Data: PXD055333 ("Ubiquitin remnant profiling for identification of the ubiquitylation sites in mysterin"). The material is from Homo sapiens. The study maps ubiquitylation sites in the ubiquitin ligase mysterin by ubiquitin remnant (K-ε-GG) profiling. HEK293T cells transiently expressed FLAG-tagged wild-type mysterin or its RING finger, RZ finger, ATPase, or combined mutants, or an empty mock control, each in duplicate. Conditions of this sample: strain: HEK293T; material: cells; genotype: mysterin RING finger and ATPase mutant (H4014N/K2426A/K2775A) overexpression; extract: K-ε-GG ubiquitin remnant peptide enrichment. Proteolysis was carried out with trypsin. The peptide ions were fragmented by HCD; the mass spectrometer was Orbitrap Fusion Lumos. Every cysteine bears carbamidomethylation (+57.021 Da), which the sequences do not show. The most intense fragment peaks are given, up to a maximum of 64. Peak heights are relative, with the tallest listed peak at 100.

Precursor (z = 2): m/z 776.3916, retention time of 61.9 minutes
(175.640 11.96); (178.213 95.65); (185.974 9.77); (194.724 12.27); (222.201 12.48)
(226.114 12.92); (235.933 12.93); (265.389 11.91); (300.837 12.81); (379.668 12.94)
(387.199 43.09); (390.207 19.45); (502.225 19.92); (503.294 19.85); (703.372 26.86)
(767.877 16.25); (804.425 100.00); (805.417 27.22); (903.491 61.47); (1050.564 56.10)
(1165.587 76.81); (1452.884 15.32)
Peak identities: 387.199 b3, 390.207 y3, 502.225 b4, 503.294 y4, 703.372 y6, 767.877 precursor-NH3 2+, 804.425 y7, 903.491 y8, 1050.564 y9, 1165.587 y10
Candidate sequences: {"SGK[GG]DFVTEALQSR": 0.99}
Elemental formula: C65H106N20O24; Theoretical neutral mass: 1550.7689 Da; Precursor error: -0.2 ppm; Bonds covered: 7 of 12; Protein: Phosphomevalonate kinase (PMVK, Q15126); Location: 20-32; Measured neutral mass: 1550.769 Da; Order not fixed by the main ion series: S1-K3, E8-A9, Q11-R13